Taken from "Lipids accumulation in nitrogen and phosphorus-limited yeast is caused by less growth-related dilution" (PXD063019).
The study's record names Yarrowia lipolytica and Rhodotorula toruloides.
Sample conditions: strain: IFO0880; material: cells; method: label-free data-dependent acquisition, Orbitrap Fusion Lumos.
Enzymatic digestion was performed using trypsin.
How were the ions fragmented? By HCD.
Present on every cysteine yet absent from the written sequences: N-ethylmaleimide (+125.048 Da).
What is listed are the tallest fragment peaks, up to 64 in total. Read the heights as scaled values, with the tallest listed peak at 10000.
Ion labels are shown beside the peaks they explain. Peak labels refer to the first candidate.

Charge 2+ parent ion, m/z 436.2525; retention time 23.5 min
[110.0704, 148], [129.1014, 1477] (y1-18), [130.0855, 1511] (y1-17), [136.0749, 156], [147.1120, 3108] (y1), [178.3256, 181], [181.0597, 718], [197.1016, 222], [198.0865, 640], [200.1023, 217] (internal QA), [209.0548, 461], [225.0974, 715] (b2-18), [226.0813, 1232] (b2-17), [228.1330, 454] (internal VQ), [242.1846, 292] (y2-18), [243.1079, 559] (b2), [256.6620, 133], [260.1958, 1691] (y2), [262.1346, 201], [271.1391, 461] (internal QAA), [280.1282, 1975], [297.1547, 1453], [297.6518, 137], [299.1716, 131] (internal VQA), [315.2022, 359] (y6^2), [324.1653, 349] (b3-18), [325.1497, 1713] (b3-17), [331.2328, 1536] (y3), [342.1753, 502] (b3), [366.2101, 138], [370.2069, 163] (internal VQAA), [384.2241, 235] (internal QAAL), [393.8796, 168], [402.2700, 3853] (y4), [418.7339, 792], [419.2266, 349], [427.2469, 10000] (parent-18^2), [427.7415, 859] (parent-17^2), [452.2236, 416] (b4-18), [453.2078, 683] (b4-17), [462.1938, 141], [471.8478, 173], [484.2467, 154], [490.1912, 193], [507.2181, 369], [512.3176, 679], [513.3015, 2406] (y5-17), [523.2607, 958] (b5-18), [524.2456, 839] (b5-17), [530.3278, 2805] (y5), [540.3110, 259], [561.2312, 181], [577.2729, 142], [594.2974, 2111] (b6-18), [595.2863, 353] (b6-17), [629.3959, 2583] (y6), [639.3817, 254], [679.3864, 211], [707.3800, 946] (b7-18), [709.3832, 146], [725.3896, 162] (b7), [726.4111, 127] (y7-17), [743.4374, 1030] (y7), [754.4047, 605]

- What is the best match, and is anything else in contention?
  {"QNVQAALK": 0.99}